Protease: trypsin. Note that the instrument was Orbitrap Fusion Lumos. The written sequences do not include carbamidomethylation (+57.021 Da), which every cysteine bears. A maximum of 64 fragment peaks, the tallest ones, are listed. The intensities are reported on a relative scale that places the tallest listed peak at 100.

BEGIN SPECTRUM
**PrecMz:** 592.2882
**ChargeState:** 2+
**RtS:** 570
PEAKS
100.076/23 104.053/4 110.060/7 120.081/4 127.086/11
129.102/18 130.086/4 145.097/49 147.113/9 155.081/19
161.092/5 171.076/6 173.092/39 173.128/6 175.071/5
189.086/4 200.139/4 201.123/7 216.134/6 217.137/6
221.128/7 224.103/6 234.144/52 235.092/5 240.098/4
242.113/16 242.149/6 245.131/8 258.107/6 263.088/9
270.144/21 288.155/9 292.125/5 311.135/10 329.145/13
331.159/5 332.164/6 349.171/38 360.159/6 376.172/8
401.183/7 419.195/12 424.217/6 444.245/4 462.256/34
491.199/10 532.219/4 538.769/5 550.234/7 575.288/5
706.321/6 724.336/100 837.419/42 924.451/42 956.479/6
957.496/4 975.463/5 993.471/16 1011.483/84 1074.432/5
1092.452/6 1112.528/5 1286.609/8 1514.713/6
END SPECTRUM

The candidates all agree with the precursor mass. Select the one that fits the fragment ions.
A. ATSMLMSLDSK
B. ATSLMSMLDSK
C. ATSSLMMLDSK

It is C, ATSSLMMLDSK. How many b and y ions match? 8 for A, 8 for B and 10 for C.

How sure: very high
Peak annotations: 104.05 (imm. M); 129.10 (y1-H2O); 130.09 (y1-NH3); 145.10 (a2); 147.11 (y1); 155.08 (b2-H2O); 161.09 (int. TS-CO); 171.08 (int. TS-H2O); 173.09 (b2); 173.13 (int. SL-CO); 175.07 (int. SS); 189.09 (int. TS); 201.12 (int. SL); 216.13 (y2-H2O); 217.14 (int. LM-CO); 234.14 (y2); 235.09 (int. MM-CO); 242.11 (b3-H2O); 245.13 (int. LM); 263.09 (int. MM); 270.14 (int. SSL-H2O); 288.16 (int. SSL); 329.15 (b4-H2O); 331.16 (y3-H2O); 332.16 (int. SLM); 349.17 (y3); 360.16 (int. MLD); 376.17 (int. LMM); 419.20 (int. SSLM); 444.25 (y4-H2O); 462.26 (y4); 491.20 (int. MMLD); 575.29 (y5-H2O); 706.32 (y6-H2O); 724.34 (y6); 837.42 (y7); 924.45 (y8); 993.47 (y9-H2O); 1011.48 (y9); 1112.53 (y10)